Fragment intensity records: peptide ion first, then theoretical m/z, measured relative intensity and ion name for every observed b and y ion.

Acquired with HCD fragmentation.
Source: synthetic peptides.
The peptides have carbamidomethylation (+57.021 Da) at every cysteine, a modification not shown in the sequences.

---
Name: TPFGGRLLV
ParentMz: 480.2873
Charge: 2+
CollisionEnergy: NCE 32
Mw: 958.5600
data:
- [118.086, 3, "y1"]
- [199.108, 15, "b2"]
- [231.170, 2, "y2"]
- [346.176, 3, "b3"]
- [365.206, 1, "b7++"]
- [381.237, 3, "y7++"]
- [421.748, 3, "b8++"]
- [429.763, 60, "y8++"]
- [557.377, 7, "y5"]
- [614.398, 78, "y6"]
- [729.404, 1, "b7"]
- [761.467, 100, "y7"]
- [842.488, 2, "b8"]
- [858.520, 11, "y8"]

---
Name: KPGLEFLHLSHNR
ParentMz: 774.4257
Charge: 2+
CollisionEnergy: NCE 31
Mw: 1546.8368
data:
- [175.119, 11, "y1"]
- [226.155, 11, "b2"]
- [283.176, 5, "b3"]
- [289.162, 5, "y2"]
- [396.261, 6, "b4"]
- [426.221, 7, "y3"]
- [512.278, 3, "y8++"]
- [513.253, 22, "y4"]
- [525.303, 7, "b5"]
- [576.799, 3, "y9++"]
- [626.337, 18, "y5"]
- [633.341, 5, "y10++"]
- [661.852, 29, "y11++"]
- [672.372, 4, "b6"]
- [687.370, 2, "b12++"]
- [710.378, 100, "y12++"]
- [763.396, 39, "y6"]
- [785.456, 7, "b7"]
- [876.480, 18, "y7"]
- [922.515, 5, "b8"]
- [1023.548, 25, "y8"]
- [1035.599, 5, "b9"]
- [1122.631, 1, "b10"]
- [1152.591, 15, "y9"]
- [1259.690, 1, "b11"]
- [1265.675, 5, "y10"]
- [1322.696, 18, "y11"]
- [1373.732, 3, "b12"]
- [1419.749, 18, "y12"]

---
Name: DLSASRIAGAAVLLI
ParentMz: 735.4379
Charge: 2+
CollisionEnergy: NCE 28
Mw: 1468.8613
data:
- [132.102, 3, "y1"]
- [229.118, 4, "b2"]
- [245.186, 45, "y2"]
- [316.150, 2, "b3"]
- [358.270, 8, "y3"]
- [436.235, 1, "b9++"]
- [457.338, 2, "y4"]
- [471.754, 24, "b10++"]
- [507.272, 96, "b11++"]
- [528.376, 1, "y5"]
- [556.807, 100, "b12++"]
- [613.349, 30, "b13++"]
- [630.321, 2, "b6"]
- [669.891, 4, "b14++"]
- [743.405, 4, "b7"]
- [814.442, 11, "b8"]
- [871.463, 3, "b9"]
- [942.500, 17, "b10"]
- [1013.537, 64, "b11"]
- [1083.688, 1, "y11"]
- [1112.606, 94, "b12"]
- [1225.690, 68, "b13"]
- [1338.774, 4, "b14"]

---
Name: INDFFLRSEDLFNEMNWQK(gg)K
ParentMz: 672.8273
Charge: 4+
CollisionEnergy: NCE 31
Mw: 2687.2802
data:
- [147.113, 22, "y1"]
- [228.134, 41, "b2"]
- [343.161, 24, "b3"]
- [352.198, 7, "y4++"]
- [389.251, 40, "y2"]
- [409.219, 11, "y5++"]
- [474.740, 14, "y6++"]
- [490.230, 3, "b4"]
- [517.309, 38, "y3"]
- [539.261, 9, "y7++"]
- [561.783, 4, "b9++"]
- [596.282, 18, "y8++"]
- [619.296, 30, "b10++"]
- [637.298, 6, "b5"]
- [669.817, 11, "y9++"]
- [675.838, 13, "b11++"]
- [684.670, 3, "y15+++"]
- [703.389, 62, "y4"]
- [726.359, 3, "y10++"]
- [733.693, 6, "y16+++"]
- [749.372, 10, "b12++"]
- [750.382, 10, "b6"]
- [782.716, 4, "y17+++"]
- [783.872, 4, "y11++"]
- [806.394, 12, "b13++"]
- [817.432, 100, "y5"]
- [821.058, 22, "y18+++"]
- [848.065, 16, "b19+++"]
- [848.393, 11, "y12++"]
- [859.073, 18, "y19+++"]
- [870.915, 14, "b14++"]
- [948.472, 51, "y6"]
- [1077.515, 22, "y7"]
- [1100.036, 11, "y16++"]
- [1122.558, 6, "b9"]
- [1173.570, 5, "y17++"]
- [1191.557, 22, "y8"]
- [1237.585, 32, "b10"]
- [1271.595, 8, "b19++"]
- [1338.626, 5, "y9"]
- [1350.669, 10, "b11"]
- [1497.737, 6, "b12"]

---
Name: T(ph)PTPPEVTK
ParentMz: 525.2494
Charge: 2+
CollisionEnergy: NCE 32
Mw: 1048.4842
data:
- [147.113, 24, "y1"]
- [248.160, 20, "y2"]
- [279.074, 12, "b2"]
- [335.692, 19, "y6++"]
- [347.229, 9, "y3"]
- [380.122, 2, "b3"]
- [386.216, 2, "y7++"]
- [434.742, 6, "y8++"]
- [573.324, 60, "y5"]
- [670.377, 100, "y6"]
- [771.425, 18, "y7"]
- [868.477, 11, "y8"]

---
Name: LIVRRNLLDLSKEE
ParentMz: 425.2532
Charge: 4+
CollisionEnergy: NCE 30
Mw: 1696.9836
data:
- [148.060, 4, "y1"]
- [227.175, 2, "b2"]
- [246.619, 1, "y4++"]
- [277.103, 2, "y2"]
- [289.196, 2, "b7+++"]
- [365.233, 2, "b9+++"]
- [376.748, 11, "b6++"]
- [405.198, 8, "y3"]
- [417.216, 1, "y7++"]
- [433.290, 17, "b7++"]
- [458.256, 2, "y11+++"]
- [489.832, 6, "b8++"]
- [492.230, 25, "y4"]
- [517.651, 2, "b13+++"]
- [528.974, 11, "y13+++"]
- [547.346, 100, "b9++"]
- [603.888, 3, "b10++"]
- [605.314, 3, "y5"]
- [720.341, 2, "y6"]

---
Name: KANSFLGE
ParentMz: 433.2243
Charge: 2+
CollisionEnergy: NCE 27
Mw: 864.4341
data:
- [148.060, 55, "y1"]
- [200.139, 2, "b2"]
- [205.082, 100, "y2"]
- [274.645, 2, "b5++"]
- [314.182, 4, "b3"]
- [318.166, 8, "y3"]
- [331.187, 2, "b6++"]
- [401.214, 8, "b4"]
- [465.234, 1, "y4"]
- [548.283, 41, "b5"]
- [661.367, 53, "b6"]
- [718.388, 23, "b7"]

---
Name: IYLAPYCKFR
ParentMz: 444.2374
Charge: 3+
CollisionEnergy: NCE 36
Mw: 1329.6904
data:
- [175.119, 22, "y1"]
- [277.155, 41, "b2"]
- [305.660, 3, "y4++"]
- [322.187, 11, "y2"]
- [387.192, 13, "y5++"]
- [435.718, 94, "y6++"]
- [450.282, 17, "y3"]
- [471.237, 16, "y7++"]
- [610.313, 79, "y4"]
- [773.376, 88, "y5"]
- [870.429, 100, "y6"]
- [941.466, 37, "y7"]
- [1054.550, 4, "y8"]

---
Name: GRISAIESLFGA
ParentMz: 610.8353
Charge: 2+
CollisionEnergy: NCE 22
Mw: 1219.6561
data:
- [147.076, 12, "y2"]
- [294.145, 45, "y3"]
- [407.229, 3, "y4"]
- [407.725, 7, "b8++"]
- [464.267, 24, "b9++"]
- [485.283, 4, "b5"]
- [494.261, 5, "y5"]
- [537.801, 33, "b10++"]
- [566.311, 15, "b11++"]
- [598.367, 12, "b6"]
- [623.304, 7, "y6"]
- [727.410, 11, "b7"]
- [814.442, 16, "b8"]
- [927.526, 100, "b9"]
- [1074.594, 17, "b10"]

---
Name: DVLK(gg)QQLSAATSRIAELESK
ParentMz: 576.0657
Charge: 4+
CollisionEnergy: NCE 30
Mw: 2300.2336
data:
- [147.113, 7, "y1"]
- [215.103, 29, "b2"]
- [234.145, 18, "y2"]
- [328.187, 4, "b3"]
- [349.695, 2, "b5++"]
- [413.725, 2, "b6++"]
- [470.267, 2, "b7++"]
- [476.271, 6, "y4"]
- [567.312, 11, "y10++"]
- [570.325, 6, "b4"]
- [602.830, 25, "y11++"]
- [605.314, 3, "y5"]
- [638.349, 30, "y12++"]
- [658.692, 28, "y17+++"]
- [681.865, 100, "y13++"]
- [696.387, 42, "y18+++"]
- [698.383, 4, "b5"]
- [738.407, 20, "y14++"]
- [802.436, 11, "y15++"]
- [813.452, 2, "b14++"]
- [826.442, 8, "b6"]
- [848.971, 2, "b15++"]
- [866.465, 20, "y16++"]
- [913.492, 3, "b16++"]
- [987.534, 3, "y17++"]

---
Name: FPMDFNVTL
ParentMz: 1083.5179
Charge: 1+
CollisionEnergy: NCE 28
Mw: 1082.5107
data:
- [245.128, 19, "b2"]
- [491.196, 82, "b4"]
- [638.264, 21, "b5"]
- [752.307, 58, "b6"]
- [851.376, 100, "b7"]
- [936.450, 21, "y8"]
- [952.423, 23, "b8"]

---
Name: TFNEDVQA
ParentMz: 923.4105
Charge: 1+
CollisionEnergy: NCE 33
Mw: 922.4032
data:
- [218.114, 39, "y2"]
- [249.123, 78, "b2"]
- [317.182, 13, "y3"]
- [363.166, 56, "b3"]
- [492.209, 45, "b4"]
- [607.236, 100, "b5"]
- [706.304, 30, "b6"]

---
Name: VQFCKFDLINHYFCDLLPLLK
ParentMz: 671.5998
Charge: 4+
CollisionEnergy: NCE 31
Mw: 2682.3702
data:
- [147.113, 22, "y1"]
- [187.144, 2, "y3++"]
- [228.134, 47, "b2"]
- [235.670, 9, "y4++"]
- [260.197, 33, "y2"]
- [373.281, 8, "y3"]
- [375.203, 4, "b3"]
- [463.215, 2, "b7++"]
- [470.334, 100, "y4"]
- [486.283, 2, "y8++"]
- [519.758, 1, "b8++"]
- [535.233, 1, "b4"]
- [583.418, 18, "y5"]
- [641.349, 3, "y10++"]
- [663.299, 2, "b15+++"]
- [696.502, 9, "y6"]
- [701.850, 4, "b11++"]
- [709.879, 7, "y11++"]
- [717.055, 3, "y17+++"]
- [766.900, 7, "y12++"]
- [770.399, 8, "y18+++"]
- [783.382, 5, "b12++"]
- [811.529, 8, "y7"]
- [819.422, 16, "y19+++"]
- [823.442, 5, "y13++"]
- [856.916, 2, "b13++"]
- [862.108, 2, "y20+++"]
- [879.984, 6, "y14++"]
- [925.424, 6, "b7"]
- [971.559, 10, "y8"]
- [994.445, 23, "b15++"]
- [1011.032, 9, "y16++"]
- [1038.508, 6, "b8"]
- [1050.987, 4, "b16++"]
- [1075.079, 7, "y17++"]
- [1118.628, 15, "y9"]
- [1151.592, 2, "b9"]
- [1265.635, 2, "b10"]
- [1281.691, 7, "y10"]
- [1418.750, 1, "y11"]

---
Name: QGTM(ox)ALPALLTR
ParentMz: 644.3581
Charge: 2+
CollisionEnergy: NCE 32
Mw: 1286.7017
data:
- [175.119, 3, "y1"]
- [186.087, 2, "b2"]
- [276.167, 3, "y2"]
- [287.135, 3, "b3"]
- [335.716, 2, "y6++"]
- [389.251, 4, "y3"]
- [502.335, 2, "y4"]
- [505.208, 2, "b5"]
- [573.372, 3, "y5"]
- [618.292, 1, "b6"]
- [670.425, 100, "y6"]
- [783.509, 19, "y7"]
- [854.546, 19, "y8"]
- [1001.581, 5, "y9"]
- [1102.629, 2, "y10"]
- [1159.650, 2, "y11"]